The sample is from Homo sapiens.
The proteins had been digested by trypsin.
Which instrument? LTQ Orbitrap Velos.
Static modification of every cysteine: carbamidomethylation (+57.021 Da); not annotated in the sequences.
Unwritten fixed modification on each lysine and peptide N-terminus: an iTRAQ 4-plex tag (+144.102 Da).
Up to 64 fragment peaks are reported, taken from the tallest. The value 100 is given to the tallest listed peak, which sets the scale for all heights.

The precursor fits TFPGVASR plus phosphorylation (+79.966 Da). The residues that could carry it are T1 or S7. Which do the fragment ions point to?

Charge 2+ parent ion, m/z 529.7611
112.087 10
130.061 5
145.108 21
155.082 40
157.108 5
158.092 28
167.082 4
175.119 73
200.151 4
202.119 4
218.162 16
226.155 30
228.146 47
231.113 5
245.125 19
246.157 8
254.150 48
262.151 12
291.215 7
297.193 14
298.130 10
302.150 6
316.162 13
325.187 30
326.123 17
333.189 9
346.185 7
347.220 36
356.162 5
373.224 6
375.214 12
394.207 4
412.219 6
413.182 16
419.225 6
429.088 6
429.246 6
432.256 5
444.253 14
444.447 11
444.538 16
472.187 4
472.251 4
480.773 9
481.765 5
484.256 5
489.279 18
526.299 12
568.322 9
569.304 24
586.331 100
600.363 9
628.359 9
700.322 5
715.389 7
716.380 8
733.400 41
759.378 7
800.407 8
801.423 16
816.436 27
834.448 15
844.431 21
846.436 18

Modified at T1: T(+79.97)FPGVASR. Looking at y5 at 489.279, y6 at 586.331 and y7 at 733.400, the match is with T1, not with S7.

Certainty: confident, 99%
Annotation: 112.087 immonium R-NH3 | 145.108 tag ion | 155.082 int PG | 157.108 y1-H2O | 158.092 y1-NH3 | 175.119 y1 | 245.125 y2-NH3 | 254.150 int PGV | 262.151 y2 | 298.130 a1 | 302.150 int FPG | 316.162 y3-NH3 | 325.187 int PGVA | 326.123 b1 | 333.189 y3 | 375.214 b2-H3PO4 | 412.219 int PGVAS | 432.256 y4 | 480.773 p-H3PO4 2+ | 489.279 y5 | 568.322 y6-H2O | 569.304 y6-NH3 | 586.331 y6 | 628.359 b5-H3PO4 | 715.389 y7-H2O | 716.380 y7-NH3 | 733.400 y7